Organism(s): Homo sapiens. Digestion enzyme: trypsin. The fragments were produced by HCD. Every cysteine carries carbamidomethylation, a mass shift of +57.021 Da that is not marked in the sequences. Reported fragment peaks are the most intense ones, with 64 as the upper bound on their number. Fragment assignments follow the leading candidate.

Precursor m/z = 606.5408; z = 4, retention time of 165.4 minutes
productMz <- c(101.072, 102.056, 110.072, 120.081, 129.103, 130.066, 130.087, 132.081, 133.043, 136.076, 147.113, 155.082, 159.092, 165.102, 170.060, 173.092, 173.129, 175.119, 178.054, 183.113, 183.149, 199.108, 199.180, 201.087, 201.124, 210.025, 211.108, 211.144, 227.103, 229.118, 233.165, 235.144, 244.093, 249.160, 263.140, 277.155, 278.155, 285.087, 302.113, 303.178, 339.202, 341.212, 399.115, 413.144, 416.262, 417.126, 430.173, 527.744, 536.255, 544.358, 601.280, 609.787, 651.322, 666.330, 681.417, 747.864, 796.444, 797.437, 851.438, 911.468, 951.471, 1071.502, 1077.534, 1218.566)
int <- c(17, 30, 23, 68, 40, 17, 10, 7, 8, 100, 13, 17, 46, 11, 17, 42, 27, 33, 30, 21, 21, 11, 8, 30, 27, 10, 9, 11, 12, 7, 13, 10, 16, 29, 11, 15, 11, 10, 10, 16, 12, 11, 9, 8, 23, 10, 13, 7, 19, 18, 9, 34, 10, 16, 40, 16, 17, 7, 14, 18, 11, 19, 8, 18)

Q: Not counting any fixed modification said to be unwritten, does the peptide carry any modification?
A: No modification to report.

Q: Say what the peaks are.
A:
175.119 → y1 +R
303.178 → y2 +Q
416.262 → y3 +L
544.358 → y4 +K
681.417 → y5 +H
341.212 → y5++
796.444 → y6 +D
911.468 → y7 +D
1071.502 → y8 +C
536.255 → y8++
1218.566 → y9 +F
609.787 → y9++
666.330 → y10++ +L
747.864 → y11++ +Y
201.087 → b2 +AE
527.744 → y8-NH3++
601.280 → y9-NH3++
173.092 → a2
173.129 → VT-CO internal
183.113 → VT-H2O internal
201.124 → VT internal
235.144 → VY-CO internal
244.093 → DQ internal
249.160 → YL-CO internal
263.140 → VY internal
277.155 → YL internal
302.113 → WD internal
430.173 → WDQ internal
101.072 → imm Q
102.056 → imm E
110.072 → imm H
120.081 → imm F
133.043 → imm C(cam)
136.076 → imm Y
159.092 → imm W

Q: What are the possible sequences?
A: AEWDQVTVYLFCDDHKLQR
Confidence: high, 99%
Alternative assignments: none found